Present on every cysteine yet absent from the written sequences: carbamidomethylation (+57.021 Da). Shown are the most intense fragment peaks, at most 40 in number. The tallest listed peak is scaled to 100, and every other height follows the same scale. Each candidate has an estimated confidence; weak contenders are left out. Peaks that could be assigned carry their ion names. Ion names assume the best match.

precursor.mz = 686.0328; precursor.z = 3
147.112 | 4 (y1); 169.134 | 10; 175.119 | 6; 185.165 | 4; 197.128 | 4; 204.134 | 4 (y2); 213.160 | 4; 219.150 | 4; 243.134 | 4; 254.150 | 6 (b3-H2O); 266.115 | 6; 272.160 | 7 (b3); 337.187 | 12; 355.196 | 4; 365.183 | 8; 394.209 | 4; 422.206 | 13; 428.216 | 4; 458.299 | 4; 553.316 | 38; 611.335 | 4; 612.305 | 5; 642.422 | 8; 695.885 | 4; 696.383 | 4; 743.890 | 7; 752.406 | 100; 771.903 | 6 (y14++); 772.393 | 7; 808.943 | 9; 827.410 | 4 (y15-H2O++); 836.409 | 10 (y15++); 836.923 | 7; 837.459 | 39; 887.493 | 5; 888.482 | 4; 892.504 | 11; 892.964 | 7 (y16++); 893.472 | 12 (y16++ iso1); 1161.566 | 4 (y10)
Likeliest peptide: TGILEGNPIHRDMIYAAGK (0.90)
Mods: none | Chemical formula: C90H146N26O27S | Mass error: +9.4 ppm | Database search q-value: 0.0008 | Source protein: Uncharacterized protein (ANACAC_01344, B0MCQ2) | Location: 214-232 | Taxon: Anaerostipes caccae | Order taken from the database: T1-I3, G6-I9, H10-A17

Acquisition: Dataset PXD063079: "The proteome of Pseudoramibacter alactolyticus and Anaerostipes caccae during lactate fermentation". The study's record names Anaerostipes caccae and Pseudoramibacter alactolyticus. Recorded for this sample: material: cells; time: mid-exponential phase. Proteolysis: trypsin. Fragmentation by HCD; spectra measured on Q Exactive.